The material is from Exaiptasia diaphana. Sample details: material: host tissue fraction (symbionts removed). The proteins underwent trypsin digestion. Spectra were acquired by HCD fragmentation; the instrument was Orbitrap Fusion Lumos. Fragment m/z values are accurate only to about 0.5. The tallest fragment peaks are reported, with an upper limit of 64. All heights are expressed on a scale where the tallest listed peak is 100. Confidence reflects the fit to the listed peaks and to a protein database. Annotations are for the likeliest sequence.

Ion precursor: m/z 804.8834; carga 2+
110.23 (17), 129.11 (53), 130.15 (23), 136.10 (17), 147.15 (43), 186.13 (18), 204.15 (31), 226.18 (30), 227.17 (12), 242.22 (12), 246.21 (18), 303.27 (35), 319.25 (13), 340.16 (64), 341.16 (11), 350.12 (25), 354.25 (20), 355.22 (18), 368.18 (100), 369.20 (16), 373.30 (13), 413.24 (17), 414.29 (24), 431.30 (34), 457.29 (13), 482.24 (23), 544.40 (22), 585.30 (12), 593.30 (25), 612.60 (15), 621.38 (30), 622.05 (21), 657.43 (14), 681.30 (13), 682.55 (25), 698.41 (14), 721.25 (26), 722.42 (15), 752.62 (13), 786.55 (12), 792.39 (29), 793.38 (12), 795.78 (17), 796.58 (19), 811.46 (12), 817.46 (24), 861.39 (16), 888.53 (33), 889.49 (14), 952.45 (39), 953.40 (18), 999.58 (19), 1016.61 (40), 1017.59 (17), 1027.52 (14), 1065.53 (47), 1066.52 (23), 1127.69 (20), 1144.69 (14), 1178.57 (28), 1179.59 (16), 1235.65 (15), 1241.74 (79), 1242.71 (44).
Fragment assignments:
110.23  Imm-H
129.11  y1-H2O
147.15  y1
246.21  y2
303.27  y3
340.16  a3
350.12  b3-H2O
368.18  b3
369.20  b3 13C
413.24  y4-H2O
414.29  y4-NH3
431.30  y4
544.40  y5
593.30  b5
621.38  y11²⁺
657.43  y6
682.55  b12²⁺
721.25  b6
722.42  b6 13C
792.39  b7
793.38  b7 13C
817.46  y7
888.53  y8
889.49  y8 13C
952.45  b8
953.40  b8 13C
999.58  y9-NH3
1016.61  y9
1017.59  y9 13C
1065.53  b9
1066.52  b9 13C
1127.69  y10-NH3
1144.69  y10
1178.57  b10
1179.59  b10 13C
1241.74  y11
1242.71  y11 13C
Shortlist:
- C(pyrocam)SHPQQAC(cam)LLQGVK | 70%
- something unlisted | 30%
Measured neutral mass: 1607.752 Da